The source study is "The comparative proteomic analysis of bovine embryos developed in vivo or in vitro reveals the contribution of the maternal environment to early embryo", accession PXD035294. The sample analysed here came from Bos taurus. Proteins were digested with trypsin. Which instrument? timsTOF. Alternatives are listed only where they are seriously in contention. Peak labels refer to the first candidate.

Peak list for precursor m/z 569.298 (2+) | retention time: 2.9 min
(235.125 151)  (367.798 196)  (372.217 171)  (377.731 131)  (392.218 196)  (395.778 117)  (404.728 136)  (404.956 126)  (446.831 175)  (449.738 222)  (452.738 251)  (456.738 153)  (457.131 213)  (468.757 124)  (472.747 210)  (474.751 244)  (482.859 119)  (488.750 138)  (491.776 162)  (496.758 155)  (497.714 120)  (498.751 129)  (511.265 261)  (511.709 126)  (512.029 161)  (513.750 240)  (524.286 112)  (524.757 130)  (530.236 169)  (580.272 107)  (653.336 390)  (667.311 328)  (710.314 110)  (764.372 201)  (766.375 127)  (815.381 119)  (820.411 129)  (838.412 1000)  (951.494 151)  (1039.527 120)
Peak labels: 372.217 y(3); 653.336 y(6); 838.412 y(8); 951.494 y(9); 766.375 b(8); 764.372 y(7)-NH3; 820.411 y(8)-H2O; 511.265 y(10)-NH3²⁺; 524.286 b(6)-H2O
Rank 1: VSIGQGSHPQK - very likely, 90%
Modifications: none; Calculated mass: 1136.5938 Da; Cleavages seen: 4 of 10; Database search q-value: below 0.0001; Species: Bos taurus